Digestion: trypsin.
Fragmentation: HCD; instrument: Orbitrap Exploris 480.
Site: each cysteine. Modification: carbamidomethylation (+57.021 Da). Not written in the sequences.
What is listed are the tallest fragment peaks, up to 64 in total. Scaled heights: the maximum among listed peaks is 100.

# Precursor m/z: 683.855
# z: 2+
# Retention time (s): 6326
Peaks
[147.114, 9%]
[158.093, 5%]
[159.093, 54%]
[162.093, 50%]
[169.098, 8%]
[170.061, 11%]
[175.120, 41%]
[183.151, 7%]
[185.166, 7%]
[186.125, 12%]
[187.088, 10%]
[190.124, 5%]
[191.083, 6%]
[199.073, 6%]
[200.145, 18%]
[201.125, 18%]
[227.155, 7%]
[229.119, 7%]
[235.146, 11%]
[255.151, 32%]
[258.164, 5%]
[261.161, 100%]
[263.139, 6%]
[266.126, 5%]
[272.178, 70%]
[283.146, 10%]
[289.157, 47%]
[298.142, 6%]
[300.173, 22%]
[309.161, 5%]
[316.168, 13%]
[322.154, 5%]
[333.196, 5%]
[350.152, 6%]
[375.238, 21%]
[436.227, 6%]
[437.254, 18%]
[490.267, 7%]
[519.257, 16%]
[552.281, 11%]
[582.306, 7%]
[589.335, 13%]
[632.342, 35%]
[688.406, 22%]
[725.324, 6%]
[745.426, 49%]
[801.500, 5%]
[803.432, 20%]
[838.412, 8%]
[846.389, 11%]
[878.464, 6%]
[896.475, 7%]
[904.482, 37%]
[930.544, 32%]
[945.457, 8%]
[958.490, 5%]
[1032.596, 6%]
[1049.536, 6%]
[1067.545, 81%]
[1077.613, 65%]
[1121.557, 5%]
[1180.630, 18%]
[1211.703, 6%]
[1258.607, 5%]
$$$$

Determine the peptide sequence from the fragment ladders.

Precursor at m/z 683.855 and 2+, hence neutral mass 1365.695 Da.

y series (read from the C-terminus; start 19.018, water plus a proton):
y1 175.120: +156.102 = R
y3 375.238: +200.118 = a gap that could be L/I + S, or T + V
y4 490.267: +115.029 = D
y5 589.335: +99.068 = V
y6 688.406: +99.071 = V
y7 803.432: +115.026 = D
y8 904.482: +101.050 = T
y9 1067.545: +163.063 = Y
y10 1180.630: +113.085 = L/I
Subtract the last y ion from the whole peptide (MH+): 186.07 = W

Putting the steps together: WLYTDVVD{200.118}R. This is not a full sequence. Read L as L or I.

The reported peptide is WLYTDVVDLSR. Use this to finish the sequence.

Gap 200.118 -> LS (200.116)
Its calculated mass is 1365.693 Da, and the precursor gives 1365.695.

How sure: confident, 99%
Ion assignments: 158.093 = y1-NH3, 159.093 = imm(W), 175.120 = y1, 272.178 = a2, 300.173 = b2, 375.238 = y3, 490.267 = y4, 582.306 = y10-NH3²⁺, 589.335 = y5, 688.406 = y6, 803.432 = y7, 904.482 = y8, 1049.536 = y9-H2O, 1067.545 = y9, 1180.630 = y10